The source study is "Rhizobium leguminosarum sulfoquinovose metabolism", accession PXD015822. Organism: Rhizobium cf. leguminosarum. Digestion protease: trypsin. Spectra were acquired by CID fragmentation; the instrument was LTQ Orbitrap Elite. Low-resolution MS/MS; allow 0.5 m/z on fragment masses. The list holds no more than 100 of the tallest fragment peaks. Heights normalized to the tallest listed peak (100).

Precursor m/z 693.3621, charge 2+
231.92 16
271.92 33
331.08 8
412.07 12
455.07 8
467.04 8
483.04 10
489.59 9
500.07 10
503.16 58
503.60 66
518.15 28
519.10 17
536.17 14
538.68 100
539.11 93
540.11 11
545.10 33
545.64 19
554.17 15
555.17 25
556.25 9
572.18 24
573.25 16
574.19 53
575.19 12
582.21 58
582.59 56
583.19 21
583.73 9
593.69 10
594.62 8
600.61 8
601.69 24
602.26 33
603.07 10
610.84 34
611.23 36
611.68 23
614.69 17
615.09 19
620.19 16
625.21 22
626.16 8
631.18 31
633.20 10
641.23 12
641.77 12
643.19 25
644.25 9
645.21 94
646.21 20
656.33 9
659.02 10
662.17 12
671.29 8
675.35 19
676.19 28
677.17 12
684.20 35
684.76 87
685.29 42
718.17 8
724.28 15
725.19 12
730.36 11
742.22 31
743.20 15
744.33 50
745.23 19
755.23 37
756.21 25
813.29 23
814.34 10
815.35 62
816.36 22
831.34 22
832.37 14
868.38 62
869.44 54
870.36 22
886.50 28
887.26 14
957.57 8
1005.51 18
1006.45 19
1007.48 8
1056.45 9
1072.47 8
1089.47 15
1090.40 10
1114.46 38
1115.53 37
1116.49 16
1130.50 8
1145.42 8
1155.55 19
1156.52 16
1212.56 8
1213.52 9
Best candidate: RDPSVTVLHASGF
Confidence: very strong, 99%
Modifications: none; Elemental formula: C61H96N18O19; Monoisotopic mass: 1384.7099 Da; Precursor error: -0.2 ppm; Bonds covered: 9 of 12; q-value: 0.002
What each peak is: [(518.15, "y5"), (631.18, "y6 +L"), (730.36, "y7 +V"), (831.34, "y8 +T"), (1114.46, "y11 +PSV"), (271.92, "b2 +RD"), (555.17, "b5 +PSV"), (656.33, "b6 +T"), (755.23, "b7 +V"), (868.38, "b8 +L"), (1005.51, "b9 +H"), (503.16, "b9^2+"), (538.68, "b10^2+ +A"), (582.21, "b11^2+ +S"), (610.84, "b12^2+ +G"), (813.29, "y8-18"), (1212.56, "y12-17"), (1145.42, "b11-18"), (684.20, "precursor-18^2+"), (556.25, "b5 13C"), (814.34, "y8-18 13C"), (832.37, "y8 13C")]